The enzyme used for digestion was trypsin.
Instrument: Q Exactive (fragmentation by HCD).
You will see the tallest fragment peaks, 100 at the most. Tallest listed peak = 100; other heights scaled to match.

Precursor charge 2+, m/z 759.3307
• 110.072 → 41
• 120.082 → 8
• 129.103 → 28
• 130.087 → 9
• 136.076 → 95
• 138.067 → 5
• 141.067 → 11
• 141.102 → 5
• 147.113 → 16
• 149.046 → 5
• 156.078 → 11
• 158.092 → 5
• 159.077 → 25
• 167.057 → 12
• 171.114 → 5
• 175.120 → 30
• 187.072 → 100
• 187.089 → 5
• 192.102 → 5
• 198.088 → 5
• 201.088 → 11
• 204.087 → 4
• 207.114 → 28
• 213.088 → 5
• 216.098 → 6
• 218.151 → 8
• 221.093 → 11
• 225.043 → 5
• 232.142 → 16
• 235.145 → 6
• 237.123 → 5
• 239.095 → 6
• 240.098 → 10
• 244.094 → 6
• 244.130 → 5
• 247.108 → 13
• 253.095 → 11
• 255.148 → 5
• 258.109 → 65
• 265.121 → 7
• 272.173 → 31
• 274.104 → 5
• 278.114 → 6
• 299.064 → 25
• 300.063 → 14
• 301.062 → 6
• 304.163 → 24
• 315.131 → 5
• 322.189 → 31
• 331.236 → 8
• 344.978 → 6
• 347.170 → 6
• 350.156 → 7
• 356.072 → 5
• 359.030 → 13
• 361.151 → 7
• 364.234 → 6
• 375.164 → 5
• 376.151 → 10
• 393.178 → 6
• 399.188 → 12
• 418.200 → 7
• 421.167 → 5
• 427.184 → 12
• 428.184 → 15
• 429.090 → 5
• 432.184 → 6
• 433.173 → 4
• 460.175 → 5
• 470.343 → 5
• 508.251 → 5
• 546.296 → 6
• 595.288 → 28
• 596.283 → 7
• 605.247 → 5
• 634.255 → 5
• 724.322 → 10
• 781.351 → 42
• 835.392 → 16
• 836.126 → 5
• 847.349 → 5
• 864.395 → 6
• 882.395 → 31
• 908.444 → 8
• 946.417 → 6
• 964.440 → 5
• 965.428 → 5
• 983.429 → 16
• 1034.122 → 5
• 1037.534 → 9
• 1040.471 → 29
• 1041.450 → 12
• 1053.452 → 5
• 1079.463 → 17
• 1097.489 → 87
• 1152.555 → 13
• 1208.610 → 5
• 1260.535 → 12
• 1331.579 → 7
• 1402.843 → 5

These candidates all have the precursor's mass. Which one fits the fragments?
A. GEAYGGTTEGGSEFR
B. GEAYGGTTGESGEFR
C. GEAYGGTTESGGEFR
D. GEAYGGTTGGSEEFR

B

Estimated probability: 0.99
Annotated peaks:
  175.120 y1+
  322.189 y2+
  508.251 y4+
  595.288 y5+
  724.322 y6+
  781.351 y7+
  882.395 y8+
  983.429 y9+
  1040.471 y10+
  1097.489 y11+
  1260.535 y12+
  1331.579 y13+
  187.072 b2+
  258.109 b3+
  421.167 b4+
  158.092 y1-NH3+
  864.395 y8-H2O+
  965.428 y9-H2O+
  1079.463 y11-H2O+
  240.098 b3-H2O+
  460.175 b5-H2O+
  159.077 a2+
  393.178 a4+
  198.088 int(GGT-H2O)
  201.088 int(EA)
  216.098 int(GGT)
  221.093 int(YG)
  274.104 int(GES)
  278.114 int(YGG)
  120.082 F immonium
  136.076 Y immonium